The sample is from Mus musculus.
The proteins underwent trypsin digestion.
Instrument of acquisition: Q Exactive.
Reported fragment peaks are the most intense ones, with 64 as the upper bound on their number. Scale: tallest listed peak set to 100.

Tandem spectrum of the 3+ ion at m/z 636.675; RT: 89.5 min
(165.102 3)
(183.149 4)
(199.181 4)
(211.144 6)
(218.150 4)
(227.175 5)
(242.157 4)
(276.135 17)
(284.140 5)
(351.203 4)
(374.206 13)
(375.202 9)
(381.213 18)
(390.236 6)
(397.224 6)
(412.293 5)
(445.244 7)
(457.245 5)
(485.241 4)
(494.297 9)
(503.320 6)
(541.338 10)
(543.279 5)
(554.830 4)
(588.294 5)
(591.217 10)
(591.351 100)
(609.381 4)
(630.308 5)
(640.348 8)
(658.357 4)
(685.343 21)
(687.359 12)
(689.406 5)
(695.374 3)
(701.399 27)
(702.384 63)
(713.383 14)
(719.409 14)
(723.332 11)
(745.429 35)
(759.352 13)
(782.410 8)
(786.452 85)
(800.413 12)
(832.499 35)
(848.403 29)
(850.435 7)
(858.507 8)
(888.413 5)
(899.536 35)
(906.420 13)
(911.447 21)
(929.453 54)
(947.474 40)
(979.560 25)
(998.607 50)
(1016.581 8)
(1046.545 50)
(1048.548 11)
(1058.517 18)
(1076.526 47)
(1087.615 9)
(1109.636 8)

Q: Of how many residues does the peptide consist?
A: Number of residues: 17.

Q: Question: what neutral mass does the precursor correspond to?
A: Computed: 1907.003 Da. Method: (m/z − 1.00728) × 3.

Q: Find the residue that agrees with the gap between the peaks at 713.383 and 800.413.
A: They sit 87.030 apart, and that matches serine (S) (residue mass 87.032).

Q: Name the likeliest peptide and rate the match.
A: GLKLEGDSEFLQPLYAK
ID confidence: 0.99

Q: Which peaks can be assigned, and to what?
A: int(PL-CO) = 183.149, int(PL) = 211.144, y2 = 218.150, int(PLY) = 374.206, y3 = 381.213, b4 = 412.293, int(PLYA) = 445.244, y4 = 494.297, b5 = 541.338, y5 = 591.351, b7-H2O = 695.374, y6-NH3 = 702.384, b7 = 713.383, y6 = 719.409, b8-H2O = 782.410, b8 = 800.413, y7 = 832.499, b9-H2O = 911.447, b9 = 929.453, y8 = 979.560, b10-H2O = 1058.517, b10 = 1076.526

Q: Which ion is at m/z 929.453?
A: Peak m/z 929.453 -> b9: the first 9 residues (GLKLEGDSE), charge 1+.

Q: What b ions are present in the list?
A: b4, b5, b7, b8, b9 and b10.

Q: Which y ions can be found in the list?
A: y2, y3, y4, y5, y6, y7 and y8.